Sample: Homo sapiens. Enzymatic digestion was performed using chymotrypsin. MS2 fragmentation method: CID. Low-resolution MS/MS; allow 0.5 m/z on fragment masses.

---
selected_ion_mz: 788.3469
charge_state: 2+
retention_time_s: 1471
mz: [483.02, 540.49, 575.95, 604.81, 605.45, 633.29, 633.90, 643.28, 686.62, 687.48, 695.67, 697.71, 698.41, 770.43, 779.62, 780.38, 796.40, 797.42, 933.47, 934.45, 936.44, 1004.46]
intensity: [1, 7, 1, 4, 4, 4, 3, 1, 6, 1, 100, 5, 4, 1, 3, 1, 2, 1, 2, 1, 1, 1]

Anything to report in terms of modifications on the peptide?
Yes: carbamidomethylation on C4.

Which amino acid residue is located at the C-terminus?
That is tyrosine (Y).

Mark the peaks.
933.47: y7; 695.67: y11++; 643.28: b6; 936.44: b8 +HR; 633.29: b11++ +TLD; 934.45: y7 iso1

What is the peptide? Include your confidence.
ADPC[+57.0215]QAHRTLDEY (prob. 0.99)

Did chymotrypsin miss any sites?
Missed sites: 1, after L10.